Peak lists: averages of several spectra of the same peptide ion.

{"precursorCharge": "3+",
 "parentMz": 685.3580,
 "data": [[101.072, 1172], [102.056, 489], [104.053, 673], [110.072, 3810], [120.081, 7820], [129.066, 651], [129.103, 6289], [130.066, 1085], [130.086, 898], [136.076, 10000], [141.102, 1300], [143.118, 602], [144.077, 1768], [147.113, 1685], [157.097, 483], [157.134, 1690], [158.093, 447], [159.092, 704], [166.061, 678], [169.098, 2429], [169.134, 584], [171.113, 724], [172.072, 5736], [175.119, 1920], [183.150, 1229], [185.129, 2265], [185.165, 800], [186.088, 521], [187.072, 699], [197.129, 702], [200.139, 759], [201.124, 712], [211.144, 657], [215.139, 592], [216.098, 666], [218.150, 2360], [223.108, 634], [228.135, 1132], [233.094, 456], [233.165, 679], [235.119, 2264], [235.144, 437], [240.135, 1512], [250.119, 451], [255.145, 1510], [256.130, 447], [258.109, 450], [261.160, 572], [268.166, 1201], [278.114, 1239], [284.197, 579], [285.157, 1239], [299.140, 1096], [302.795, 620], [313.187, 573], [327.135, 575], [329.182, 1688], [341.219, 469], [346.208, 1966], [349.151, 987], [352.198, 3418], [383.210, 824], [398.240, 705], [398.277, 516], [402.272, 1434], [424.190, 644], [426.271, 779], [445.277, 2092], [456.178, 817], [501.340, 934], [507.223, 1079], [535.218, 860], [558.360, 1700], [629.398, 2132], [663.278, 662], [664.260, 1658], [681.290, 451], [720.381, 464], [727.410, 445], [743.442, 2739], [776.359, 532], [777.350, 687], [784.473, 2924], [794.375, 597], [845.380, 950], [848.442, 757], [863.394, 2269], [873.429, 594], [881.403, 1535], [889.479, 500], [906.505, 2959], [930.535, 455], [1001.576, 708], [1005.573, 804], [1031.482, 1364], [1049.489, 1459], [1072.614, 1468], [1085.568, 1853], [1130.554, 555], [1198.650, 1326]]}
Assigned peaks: y1 +K 147.113; y2 +A 218.150; y3 +Q 346.208; y4 +V 445.277; y5 +L 558.360; y6 +A 629.398; y7 +N 743.442; y8 +Y 906.505; y9 +V 1005.573; b5 681.290; b6 +L 794.375; b7 +S 881.403; b9 +PA 1049.489; y1-H2O 129.103; y1-NH3 130.086; y2-H2O 200.139; y2-NH3 201.124; y3-NH3 329.182; y8-NH3 889.479; b4-NH3 535.218; b5-H2O 663.278; b5-NH3 664.260; b6-H2O 776.359; b6-NH3 777.350; b7-H2O 863.394; b9-H2O 1031.482; b10-H2O 1130.554; a1 101.072; internal SPA 256.130; internal PAV 268.166; internal ALV 284.197; internal LVQ 341.219; internal YNA 349.151; internal NALV 398.240; internal PYY 424.190; internal YYE 456.178; E immonium 102.056; Y immonium 136.076
Possible peptides: {"QPYYELSPAVYNALVQAK": 0.99}
Theoretical neutral mass: 2053.0520 Da
Explained intensity: 43%
Bond coverage: 12 of 17

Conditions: Taxonomy: Escherichia coli. For these spectra the fragmentation method was HCD.